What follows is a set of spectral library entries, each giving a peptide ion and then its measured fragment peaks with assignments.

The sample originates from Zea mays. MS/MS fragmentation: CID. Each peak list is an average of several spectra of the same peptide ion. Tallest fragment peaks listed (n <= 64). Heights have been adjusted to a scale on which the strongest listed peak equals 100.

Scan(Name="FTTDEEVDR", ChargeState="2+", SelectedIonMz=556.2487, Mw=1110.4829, productMz=[221.120, 288.103, 290.138, 332.148, 389.208, 404.197, 442.258, 447.166, 465.193, 465.710, 468.205, 471.241, 476.713, 495.671, 496.202, 496.237, 500.181, 501.222, 503.719, 518.254, 520.244, 524.751, 529.216, 529.723, 538.230, 539.218, 547.198, 547.242, 547.729, 548.723, 563.279, 568.195, 595.259, 600.335, 621.277, 647.285, 666.577, 673.279, 708.364, 710.300, 712.350, 717.403, 744.297, 745.288, 756.329, 762.313, 809.365, 810.390, 811.379, 816.375, 832.178, 846.363, 863.365, 873.345, 883.374, 884.401, 885.405, 886.419, 894.408, 946.403, 964.405, 974.405, 975.377, 975.426], intensity=[6, 3, 7, 4, 5, 3, 4, 3, 10, 7, 6, 5, 4, 4, 4, 3, 5, 3, 5, 16, 6, 4, 5, 6, 7, 6, 5, 5, 5, 3, 3, 5, 5, 4, 3, 26, 6, 6, 3, 16, 3, 4, 5, 3, 3, 25, 7, 3, 4, 5, 3, 4, 100, 3, 4, 4, 4, 3, 3, 8, 30, 6, 3, 4], annotation=["a2", "", "y2", "b3-H2O", "y3", "", "", "b4-H2O", "b4", "", "", "", "", "", "", "", "", "y4-NH3", "", "y4", "", "", "", "", "", "", "", "p-H2O++", "p-NH3++", "", "", "", "", "", "", "y5", "", "", "", "", "", "", "y6-H2O", "y6-NH3", "", "y6", "", "", "", "", "", "", "y7", "", "", "", "", "", "", "y8-H2O", "y8", "", "", ""])
P(correct): 99%

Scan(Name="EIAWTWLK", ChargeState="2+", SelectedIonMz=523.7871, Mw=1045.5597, productMz=[197.125, 215.096, 215.135, 224.101, 229.109, 252.162, 258.118, 260.192, 268.155, 278.147, 289.130, 294.136, 320.067, 323.131, 329.177, 341.157, 341.212, 346.141, 355.160, 359.169, 371.184, 401.212, 416.263, 435.227, 446.266, 454.235, 456.236, 474.211, 499.240, 509.220, 510.167, 512.161, 513.329, 517.248, 518.258, 518.272, 547.315, 551.266, 559.293, 583.288, 605.302, 610.363, 640.313, 659.331, 670.363, 688.428, 710.907, 716.372, 725.337, 733.347, 733.391, 741.427, 786.423, 804.429, 805.495, 807.381, 847.124, 847.461, 850.466, 870.536, 883.455, 917.521, 1024.536, 1026.536], intensity=[19, 6, 18, 5, 6, 5, 16, 7, 6, 6, 5, 4, 5, 5, 7, 5, 7, 5, 4, 7, 4, 5, 4, 6, 26, 13, 5, 10, 4, 6, 5, 6, 9, 15, 15, 10, 81, 6, 9, 7, 4, 5, 5, 5, 4, 5, 6, 7, 4, 4, 57, 5, 14, 100, 4, 6, 4, 12, 4, 4, 4, 9, 4, 4], annotation=["", "", "a2", "", "", "", "int AW", "y2", "", "", "", "", "", "", "", "int AWT-H2O", "", "", "", "int AWT", "", "int TWL", "", "", "y3", "", "", "int WTW", "", "", "", "", "", "", "", "", "y4", "", "", "", "", "", "", "", "", "", "", "y5-NH3", "", "", "y5", "", "y6-H2O", "y6", "", "", "", "", "", "", "", "", "", ""])
P(correct): 99%